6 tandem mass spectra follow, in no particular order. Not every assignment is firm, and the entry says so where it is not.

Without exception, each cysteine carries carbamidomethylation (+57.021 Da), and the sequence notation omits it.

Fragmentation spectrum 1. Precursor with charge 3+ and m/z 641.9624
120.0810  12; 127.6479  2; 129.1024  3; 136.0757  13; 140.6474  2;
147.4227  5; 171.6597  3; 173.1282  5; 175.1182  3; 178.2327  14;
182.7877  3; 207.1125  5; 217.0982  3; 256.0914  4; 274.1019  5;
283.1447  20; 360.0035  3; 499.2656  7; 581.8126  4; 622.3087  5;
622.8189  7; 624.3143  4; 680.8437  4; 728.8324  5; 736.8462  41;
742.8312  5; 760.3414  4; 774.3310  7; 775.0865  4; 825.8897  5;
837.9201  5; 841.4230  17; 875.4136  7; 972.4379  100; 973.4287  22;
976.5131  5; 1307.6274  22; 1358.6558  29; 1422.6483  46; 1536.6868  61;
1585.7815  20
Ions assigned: {"y12": 1536.6868, "y11": 1422.6483, "y11-CH4SO": 1358.6558, "y10": 1307.6274, "y13-CH4SO": 1585.7815, "y7": 841.4230, "Imm-Y": 136.0757, "y8^2": 499.2656, "b3": 274.1019, "y12-NH3^2": 760.3414, "b3-H2O": 256.0914, "y1": 175.1182}
Leading candidate: EGSLNDYM[+15.9949]RPYVYGSR via the M+1 peak
Estimated confidence: 0.70

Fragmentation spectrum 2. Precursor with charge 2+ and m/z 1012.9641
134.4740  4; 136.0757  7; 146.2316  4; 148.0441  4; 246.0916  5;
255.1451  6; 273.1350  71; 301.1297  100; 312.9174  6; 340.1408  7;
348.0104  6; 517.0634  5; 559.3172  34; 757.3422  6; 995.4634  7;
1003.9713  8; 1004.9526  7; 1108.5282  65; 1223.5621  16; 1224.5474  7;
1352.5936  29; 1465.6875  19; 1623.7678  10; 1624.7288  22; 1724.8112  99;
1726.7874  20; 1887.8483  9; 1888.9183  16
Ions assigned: {"b2": 301.1297, "y16": 1724.8112, "a2": 273.1350, "y10": 1108.5282, "y5": 559.3172, "y12": 1352.5936, "y13": 1465.6875, "y11": 1223.5621, "y15": 1623.7678, "y17": 1887.8483, "p-H2O^2": 1003.9713, "Imm-Y": 136.0757, "y2-NH3": 255.1451}
Leading candidate: HYTGTLEDGTEFDSSIPR
Estimated confidence: 0.90
Modifications: none
Bond coverage: 8 of 17
Order taken from the database: G4-T5, G9-D13, S14-R18

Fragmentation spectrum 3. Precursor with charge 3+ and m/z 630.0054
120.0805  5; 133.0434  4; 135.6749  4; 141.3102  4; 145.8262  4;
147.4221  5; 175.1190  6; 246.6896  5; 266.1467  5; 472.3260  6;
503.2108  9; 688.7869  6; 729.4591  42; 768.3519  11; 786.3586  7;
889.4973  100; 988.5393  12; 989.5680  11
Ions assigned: {"y8": 889.4973, "y7": 729.4591, "b8-H2O": 768.3519, "b5": 503.2108, "b8": 786.3586, "y1": 175.1190, "y4": 472.3260, "Imm-C(cam)": 133.0434}
Leading candidate: QTSGEPVSLVCGSLLLAR via the M+1 peak
Estimated confidence: 0.90
Modifications: only the fixed ones
Bond coverage: 6 of 17
Protein match: Protein transport protein Sec31A isoform X1 (LOC113497802, A0A7E5VYH3)
Organism: Trichoplusia ni
Order taken from the database: Q1-E5, P6-S8, L9-V10, G12-L14, L15-A17

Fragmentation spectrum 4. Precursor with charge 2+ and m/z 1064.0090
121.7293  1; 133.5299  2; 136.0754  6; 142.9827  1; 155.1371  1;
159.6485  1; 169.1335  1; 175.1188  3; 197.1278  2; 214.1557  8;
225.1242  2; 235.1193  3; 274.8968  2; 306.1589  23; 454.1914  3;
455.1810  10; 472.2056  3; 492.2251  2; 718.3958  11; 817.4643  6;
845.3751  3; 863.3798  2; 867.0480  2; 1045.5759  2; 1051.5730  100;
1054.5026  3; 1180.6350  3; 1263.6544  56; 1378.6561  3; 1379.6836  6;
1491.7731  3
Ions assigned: {"y9": 1051.5730, "y11": 1263.6544, "y2": 306.1589, "y6": 718.3958, "b4-NH3": 455.1810, "a2": 214.1557, "Imm-Y": 136.0754, "y7": 817.4643, "b4-H2O": 454.1914, "b7-H2O": 845.3751, "y1": 175.1188, "y13": 1491.7731, "b4": 472.2056, "p-H2O^2": 1054.5026, "int. PH": 235.1193, "y4": 492.2251, "b7": 863.3798, "b2-NH3": 225.1242}
Leading candidate: QIDDYLDPDPHVLLADMR via the M+1 peak
Estimated confidence: 0.90
Modifications: none
Bond coverage: 9 of 17
Order taken from the database: Q1-D4, L6-D7, P8-D9, P10-H11, A15-D16

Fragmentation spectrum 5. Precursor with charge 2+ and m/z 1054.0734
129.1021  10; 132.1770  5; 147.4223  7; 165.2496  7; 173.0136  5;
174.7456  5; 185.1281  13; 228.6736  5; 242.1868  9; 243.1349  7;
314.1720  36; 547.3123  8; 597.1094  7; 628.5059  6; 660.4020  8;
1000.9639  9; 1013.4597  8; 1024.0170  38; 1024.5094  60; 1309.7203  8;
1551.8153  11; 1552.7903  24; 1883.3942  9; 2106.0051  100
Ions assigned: {"b3": 314.1720, "b2": 185.1281, "y14": 1551.8153, "y1-H2O": 129.1021, "y2-H2O": 242.1868, "y5": 547.3123, "y6": 660.4020}
Leading candidate: LAEIKNEYESGVLLTGELK via the M+1 peak
Estimated confidence: 0.90
Modifications: none
Bond coverage: 5 of 18
Protein match: Tryptophan--tRNA ligase, cytoplasmic (LOC113498613, A0A7E5W1V2)
Organism: Trichoplusia ni
Order taken from the database: L1-A2, I4-K5, N6-L13, T15-K19

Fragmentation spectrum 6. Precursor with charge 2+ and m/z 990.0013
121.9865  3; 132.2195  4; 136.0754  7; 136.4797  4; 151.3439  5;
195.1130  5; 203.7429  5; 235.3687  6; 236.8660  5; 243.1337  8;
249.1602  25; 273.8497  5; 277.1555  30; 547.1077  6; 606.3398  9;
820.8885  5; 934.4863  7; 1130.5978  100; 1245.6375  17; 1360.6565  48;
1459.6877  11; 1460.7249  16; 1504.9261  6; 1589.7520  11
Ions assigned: {"y10": 1130.5978, "y12": 1360.6565, "b2": 277.1555, "a2": 249.1602, "y11": 1245.6375, "y5": 606.3398, "int. LE": 243.1337, "Imm-Y": 136.0754, "y8": 934.4863}
Leading candidate: LYLEVDDPVQAEAFVNR via the M+1 peak
Estimated confidence: 0.90
Modifications: none
Bond coverage: 6 of 16
Order taken from the database: L1-Y2, L3-V5, P8-V9, Q10-E12, A13-R17

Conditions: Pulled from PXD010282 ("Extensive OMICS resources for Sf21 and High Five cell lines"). Organisms in this study: Spodoptera frugiperda and Trichoplusia ni. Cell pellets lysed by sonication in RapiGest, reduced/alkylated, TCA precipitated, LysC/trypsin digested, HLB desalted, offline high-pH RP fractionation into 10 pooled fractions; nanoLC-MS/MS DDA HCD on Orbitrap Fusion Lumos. Protein digestion was performed with trypsin. Peaks come from MaxQuant's processed lists, in which most multiply charged fragments are given as 1+.